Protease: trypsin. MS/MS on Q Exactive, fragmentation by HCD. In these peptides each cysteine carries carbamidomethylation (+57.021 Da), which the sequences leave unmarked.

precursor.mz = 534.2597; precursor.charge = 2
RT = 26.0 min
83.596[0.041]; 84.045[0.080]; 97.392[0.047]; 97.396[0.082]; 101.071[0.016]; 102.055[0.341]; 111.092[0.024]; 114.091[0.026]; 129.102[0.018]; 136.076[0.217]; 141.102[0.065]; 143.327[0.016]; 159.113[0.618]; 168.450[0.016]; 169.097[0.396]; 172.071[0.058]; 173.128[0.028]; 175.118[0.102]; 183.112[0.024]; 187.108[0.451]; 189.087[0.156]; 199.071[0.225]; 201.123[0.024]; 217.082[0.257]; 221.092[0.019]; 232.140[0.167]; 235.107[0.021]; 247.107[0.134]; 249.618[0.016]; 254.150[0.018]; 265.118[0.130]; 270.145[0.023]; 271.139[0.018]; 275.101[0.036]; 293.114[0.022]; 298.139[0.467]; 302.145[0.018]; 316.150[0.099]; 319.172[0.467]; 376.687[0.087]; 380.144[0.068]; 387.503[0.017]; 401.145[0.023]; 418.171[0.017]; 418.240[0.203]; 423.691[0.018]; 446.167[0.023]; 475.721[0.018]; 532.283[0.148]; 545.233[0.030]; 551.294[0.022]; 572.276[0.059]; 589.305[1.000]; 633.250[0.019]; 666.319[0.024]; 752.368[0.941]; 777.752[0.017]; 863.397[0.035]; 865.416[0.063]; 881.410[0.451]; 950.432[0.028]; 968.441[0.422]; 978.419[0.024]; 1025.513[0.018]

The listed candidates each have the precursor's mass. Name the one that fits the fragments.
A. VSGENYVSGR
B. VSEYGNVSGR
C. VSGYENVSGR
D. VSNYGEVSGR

B
Ion types: b and y; matched: 7 for A, 12 for B, 8 for C and 7 for D.

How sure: very strong, 99%
Matched peaks:
* 84.045 = immonium E-H2O
* 102.055 = immonium E
* 136.076 = immonium Y
* 159.113 = a2
* 169.097 = b2-H2O
* 172.071 = int. GN
* 175.118 = y1
* 187.108 = b2
* 189.087 = int. SE-CO
* 199.071 = int. SE-H2O
* 217.082 = int. SE
* 221.092 = int. YG
* 232.140 = y2
* 265.118 = int. EY-CO
* 271.139 = int. GNV
* 275.101 = int. EY-H2O
* 293.114 = int. EY
* 298.139 = b3-H2O
* 302.145 = y3-NH3
* 316.150 = b3
* 319.172 = y3
* 376.687 = y7^2
* 380.144 = int. SEY
* 418.240 = y4
* 475.721 = y9-H2O^2
* 532.283 = y5
* 572.276 = y6-NH3
* 589.305 = y6
* 633.250 = b6-NH3
* 752.368 = y7
* 863.397 = y8-H2O
* 881.410 = y8
* 950.432 = y9-H2O
* 968.441 = y9